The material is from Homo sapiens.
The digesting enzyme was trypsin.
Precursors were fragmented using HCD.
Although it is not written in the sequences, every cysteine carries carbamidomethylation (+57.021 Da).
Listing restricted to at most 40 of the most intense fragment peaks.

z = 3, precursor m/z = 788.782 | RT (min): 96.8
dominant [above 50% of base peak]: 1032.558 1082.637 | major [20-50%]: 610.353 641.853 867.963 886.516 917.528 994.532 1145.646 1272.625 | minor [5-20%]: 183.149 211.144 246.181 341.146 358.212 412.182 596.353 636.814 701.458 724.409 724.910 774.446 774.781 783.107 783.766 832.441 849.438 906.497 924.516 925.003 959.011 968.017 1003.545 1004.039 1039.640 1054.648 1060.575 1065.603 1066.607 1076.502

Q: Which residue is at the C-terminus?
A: Lysine, i.e. K.

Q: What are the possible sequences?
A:
  (carb)-FLLERIAPVHIDSEAISALVK, 99%

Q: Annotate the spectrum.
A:
1082.637: b9+
1032.558: y10+
1145.646: y11+
886.516: b7+
610.353: b10++
867.963: b15++
994.532: b18-H2O++
917.528: y9+
641.853: y12++
959.011: b17-H2O++
1054.648: a9+
724.910: b12++ M+1
724.409: b12++
783.107: prec-NH3+++
1004.039: b18++ M+1
246.181: y2+
832.441: b14++
968.017: b17++
924.516: b16++
1066.607: b9-NH3+ M+1
1065.603: b9-NH3+
701.458: y7+
1003.545: b18++

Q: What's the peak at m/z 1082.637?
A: The ion at m/z 1082.637 is b9+, corresponding to the first 9 residues (FLLERIAPV), charge 1+.

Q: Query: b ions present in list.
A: b7, b9, b10, b12, b14, b15, b16, b17 and b18.

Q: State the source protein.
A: Sister chromatid cohesion protein PDS5 homolog A (PDS5A, Q29RF7), residues 613 to 633.